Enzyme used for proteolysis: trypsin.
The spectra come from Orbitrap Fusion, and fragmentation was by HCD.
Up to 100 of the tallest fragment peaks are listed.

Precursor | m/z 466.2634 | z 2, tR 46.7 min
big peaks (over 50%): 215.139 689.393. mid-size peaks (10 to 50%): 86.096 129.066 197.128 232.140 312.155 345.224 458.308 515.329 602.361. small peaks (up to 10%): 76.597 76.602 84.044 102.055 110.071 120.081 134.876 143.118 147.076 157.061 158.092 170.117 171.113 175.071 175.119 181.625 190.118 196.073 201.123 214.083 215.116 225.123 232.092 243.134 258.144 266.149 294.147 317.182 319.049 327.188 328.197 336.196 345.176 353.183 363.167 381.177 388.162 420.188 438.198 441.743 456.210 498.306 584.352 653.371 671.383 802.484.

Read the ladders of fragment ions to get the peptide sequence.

The precursor ion at m/z 466.2634 carries charge 2+, so its neutral mass is 930.512 Da.

We read the y series from the C-terminus, starting from water plus a proton (19.018):
y1 175.119: +156.101 = R
y2 232.140: +57.021 = G
y3 345.224: +113.084 = L/I
y4 458.308: +113.084 = L/I
y5 515.329: +57.021 = G
y6 602.361: +87.032 = S
y7 689.393: +87.032 = S
y8 802.484: +113.091 = L/I
Delta (MH+ - last y): 129.04 = E

Matched peptide: EISSGLLGR. Calculated mass: 930.513 Da. Caveat: nothing in these steps tells L from I.

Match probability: 0.99
Fragment matches: 84.044 immonium E-H2O | 86.096 immonium L/I | 102.055 a(1) | 143.118 GL-CO internal | 147.076 SS-CO internal | 157.061 SS-H2O internal | 158.092 y(1)-NH3 | 171.113 GL internal | 175.071 SS internal | 175.119 y(1) | 201.123 IS internal | 214.083 SSG-H2O internal | 215.116 y(2)-NH3 | 215.139 a(2) | 225.123 b(2)-H2O | 232.092 SSG internal | 232.140 y(2) | 243.134 b(2) | 258.144 SGL internal | 312.155 b(3)-H2O | 328.197 y(3)-NH3 | 336.196 y(7)-H2O 2+ | 345.176 ISSG internal | 345.224 y(3) | 456.210 b(5)-H2O | 458.308 y(4) | 498.306 y(5)-NH3 | 515.329 y(5) | 584.352 y(6)-H2O | 602.361 y(6) | 671.383 y(7)-H2O | 689.393 y(7) | 802.484 y(8)